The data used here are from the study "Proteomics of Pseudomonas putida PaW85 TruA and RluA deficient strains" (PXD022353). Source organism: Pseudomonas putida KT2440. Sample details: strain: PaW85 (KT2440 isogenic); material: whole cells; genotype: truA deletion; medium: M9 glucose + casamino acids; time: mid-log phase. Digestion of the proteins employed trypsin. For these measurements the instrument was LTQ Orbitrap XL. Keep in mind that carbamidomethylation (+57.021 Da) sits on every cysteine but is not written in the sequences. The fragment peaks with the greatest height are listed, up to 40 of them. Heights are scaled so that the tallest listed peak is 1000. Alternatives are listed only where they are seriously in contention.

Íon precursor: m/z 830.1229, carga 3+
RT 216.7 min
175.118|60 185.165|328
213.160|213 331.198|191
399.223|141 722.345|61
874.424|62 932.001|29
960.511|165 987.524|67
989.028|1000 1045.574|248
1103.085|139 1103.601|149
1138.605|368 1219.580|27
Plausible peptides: {"LVADIGGGSTEFIIGQRFEPLLR": "highly likely"}
Modified residues: none
Monoisotopic mass: 2487.3486 Da
Precursor error: -0.7 ppm
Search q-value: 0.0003
Organism: Pseudomonas putida
Order not shown by the fragments: L1-V2, G8-L22
Labelled peaks:
175.118 → y1
185.165 → a2
213.160 → b2
399.223 → b4
932.001 → y16 2+
960.511 → y17 2+
989.028 → y18 2+
1045.574 → y19 2+
1103.085 → y20 2+
1138.605 → y21 2+